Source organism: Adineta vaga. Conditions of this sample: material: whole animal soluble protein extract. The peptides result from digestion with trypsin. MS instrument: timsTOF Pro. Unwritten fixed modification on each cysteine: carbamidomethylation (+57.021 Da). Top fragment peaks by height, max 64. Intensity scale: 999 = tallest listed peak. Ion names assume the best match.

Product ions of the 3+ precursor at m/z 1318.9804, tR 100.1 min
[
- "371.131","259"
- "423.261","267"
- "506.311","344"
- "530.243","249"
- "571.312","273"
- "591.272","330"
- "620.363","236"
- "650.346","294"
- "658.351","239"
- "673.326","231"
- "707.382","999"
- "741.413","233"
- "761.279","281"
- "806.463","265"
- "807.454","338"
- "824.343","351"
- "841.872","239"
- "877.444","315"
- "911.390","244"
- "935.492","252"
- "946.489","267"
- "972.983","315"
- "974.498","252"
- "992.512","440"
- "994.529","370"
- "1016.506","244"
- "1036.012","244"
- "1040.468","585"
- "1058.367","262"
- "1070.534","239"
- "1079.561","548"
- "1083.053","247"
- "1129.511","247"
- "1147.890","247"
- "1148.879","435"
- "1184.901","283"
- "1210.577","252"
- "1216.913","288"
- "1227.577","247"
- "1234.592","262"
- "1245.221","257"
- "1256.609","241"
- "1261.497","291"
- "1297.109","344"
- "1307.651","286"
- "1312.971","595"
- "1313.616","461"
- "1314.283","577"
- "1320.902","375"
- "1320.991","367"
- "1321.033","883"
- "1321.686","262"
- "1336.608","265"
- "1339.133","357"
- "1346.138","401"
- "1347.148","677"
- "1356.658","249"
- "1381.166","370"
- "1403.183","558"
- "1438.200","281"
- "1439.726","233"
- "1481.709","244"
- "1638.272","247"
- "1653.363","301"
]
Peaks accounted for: 506.311 = y4+; 620.363 = y5+; 707.382 = y6+; 806.463 = y7+; 935.492 = y8+; 992.512 = y9+; 1079.561 = y10+; 1481.709 = b13+; 1036.012 = b18++; 1297.109 = b22++; 1403.183 = b24++; 974.498 = y9-H2O+; 1312.971 = p-H2O+++
Proposed peptide: GVTFLFTDN(deam)EIKDEAFLEYMNNVLASGEVSNLFAR 50%; or GVTFLFTDNEIKDEAFLEYMNN(deam)VLASGEVSNLFAR 10%; or GVTFLFTDNEIKDEAFLEYMN(deam)NVLASGEVSNLFAR 5%